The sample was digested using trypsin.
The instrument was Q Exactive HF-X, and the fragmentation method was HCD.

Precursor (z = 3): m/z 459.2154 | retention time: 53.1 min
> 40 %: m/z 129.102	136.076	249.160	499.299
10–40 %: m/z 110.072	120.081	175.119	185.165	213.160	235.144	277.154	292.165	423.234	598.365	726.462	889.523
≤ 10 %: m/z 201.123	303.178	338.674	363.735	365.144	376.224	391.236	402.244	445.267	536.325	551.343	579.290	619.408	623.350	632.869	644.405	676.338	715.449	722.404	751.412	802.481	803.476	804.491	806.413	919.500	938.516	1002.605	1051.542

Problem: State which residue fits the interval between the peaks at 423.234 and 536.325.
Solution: The gap amounts to 113.091; the matching residue is leucine or isoleucine (L/I) at residue mass 113.084.

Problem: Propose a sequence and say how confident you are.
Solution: YSNMEQSLFTR
Match confidence: near certain, 99%

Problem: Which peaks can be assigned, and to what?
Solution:
imm Y	136.08
imm F	120.08
y1	175.12
y3	423.23
y5	623.35
y4	536.33
b3	365.14
y5-H2O^2+	303.18
y6	751.41
Likely co-fragmented peptide: LYVIYKVPQVR (3+), giving b2 277.15, b3 376.22, y3 402.24, y4 499.30, y5 598.37, y6 726.46, y7 889.52, y8 1002.61